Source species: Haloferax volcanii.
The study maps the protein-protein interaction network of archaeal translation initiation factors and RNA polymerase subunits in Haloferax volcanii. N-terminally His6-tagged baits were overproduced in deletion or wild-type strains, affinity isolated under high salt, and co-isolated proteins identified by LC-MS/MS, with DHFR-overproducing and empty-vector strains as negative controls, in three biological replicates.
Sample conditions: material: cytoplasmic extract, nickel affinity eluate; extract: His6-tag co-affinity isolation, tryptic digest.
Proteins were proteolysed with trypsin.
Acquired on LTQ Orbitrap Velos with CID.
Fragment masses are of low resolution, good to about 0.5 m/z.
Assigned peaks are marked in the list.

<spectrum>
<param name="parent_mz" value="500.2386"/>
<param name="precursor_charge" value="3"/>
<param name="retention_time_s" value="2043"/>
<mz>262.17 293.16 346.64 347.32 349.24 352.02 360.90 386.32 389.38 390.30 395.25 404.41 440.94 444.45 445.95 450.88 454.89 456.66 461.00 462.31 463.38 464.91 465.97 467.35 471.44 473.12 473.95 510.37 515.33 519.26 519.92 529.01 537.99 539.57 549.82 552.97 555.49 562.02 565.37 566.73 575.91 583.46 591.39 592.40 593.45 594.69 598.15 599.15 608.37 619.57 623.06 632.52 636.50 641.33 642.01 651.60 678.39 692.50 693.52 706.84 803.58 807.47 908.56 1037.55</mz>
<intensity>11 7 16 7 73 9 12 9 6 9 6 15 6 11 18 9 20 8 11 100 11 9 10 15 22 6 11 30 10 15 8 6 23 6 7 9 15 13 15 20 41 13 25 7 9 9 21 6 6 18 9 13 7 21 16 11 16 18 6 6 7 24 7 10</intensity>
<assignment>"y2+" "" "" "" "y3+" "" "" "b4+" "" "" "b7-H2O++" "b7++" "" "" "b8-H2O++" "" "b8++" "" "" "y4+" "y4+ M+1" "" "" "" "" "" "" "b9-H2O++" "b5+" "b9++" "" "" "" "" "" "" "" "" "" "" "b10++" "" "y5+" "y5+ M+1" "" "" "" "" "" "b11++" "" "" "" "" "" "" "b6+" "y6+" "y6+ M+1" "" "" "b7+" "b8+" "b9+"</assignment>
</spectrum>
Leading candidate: AKADEYETELSSR - 99%
Molecular formula: C62H99N17O26
Precursor error: -0.5 ppm
Share of listed intensity explained: 52%
Bond coverage: 8 of 12
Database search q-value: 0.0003
From protein: NADPH-dependent F420 reductase (npdG, A0A558GCE4)
Order not fixed by the main ion series: A1-D4, S12-R13